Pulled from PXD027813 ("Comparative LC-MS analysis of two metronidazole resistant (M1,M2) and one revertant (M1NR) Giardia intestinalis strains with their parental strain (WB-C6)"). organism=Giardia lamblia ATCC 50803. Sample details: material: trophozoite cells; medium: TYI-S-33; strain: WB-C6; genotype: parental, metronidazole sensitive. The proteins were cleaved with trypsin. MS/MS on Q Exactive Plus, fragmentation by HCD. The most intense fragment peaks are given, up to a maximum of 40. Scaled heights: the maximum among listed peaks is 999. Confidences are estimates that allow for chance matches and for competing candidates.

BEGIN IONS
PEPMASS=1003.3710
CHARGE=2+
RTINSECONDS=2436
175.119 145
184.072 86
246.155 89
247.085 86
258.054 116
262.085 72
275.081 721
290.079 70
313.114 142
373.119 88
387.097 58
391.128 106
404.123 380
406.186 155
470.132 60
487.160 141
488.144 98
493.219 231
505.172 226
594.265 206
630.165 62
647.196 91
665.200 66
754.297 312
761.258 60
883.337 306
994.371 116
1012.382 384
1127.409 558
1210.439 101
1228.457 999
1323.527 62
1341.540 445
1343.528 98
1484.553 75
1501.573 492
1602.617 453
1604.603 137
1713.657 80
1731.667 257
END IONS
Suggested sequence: NC(cam)ETC(cam)LTDEEC(cam)TSC(cam)AR
P(correct): 0.99
Other possibilities: none close
Modifications: carbamidomethylation on C2, carbamidomethylation on C5, carbamidomethylation on C11 and carbamidomethylation on C14 | Elemental formula: C73H120N24O34S4 | Precursor mass error: -0.4 ppm | Matched intensity: 92% | Bond coverage: 14 of 15 | Protein match: High cysteine protein (GL50803_009276, A8BAI1) | Taxon: Giardia intestinalis
Peak identities: 175.119 y1 | 246.155 y2 | 406.186 y3 | 493.219 y4 | 594.265 y5 | 754.297 y6 | 883.337 y7 | 1012.382 y8 | 1127.409 y9 | 1228.457 y10 | 1341.540 y11 | 1501.573 y12 | 1602.617 y13 | 1731.667 y14 | 275.081 b2 | 404.123 b3 | 505.172 b4 | 665.200 b5 | 1210.439 y10-H2O | 1323.527 y11-H2O | 1484.553 y12-NH3 | 1713.657 y14-H2O | 258.054 b2-NH3 | 387.097 b3-NH3 | 487.160 b4-H2O | 488.144 b4-NH3 | 647.196 b5-H2O | 761.258 b6-NH3 | 247.085 a2 | 262.085 internal TC(cam) | 290.079 internal C(cam)E | 373.119 internal C(cam)ET-H2O | 391.128 internal C(cam)ET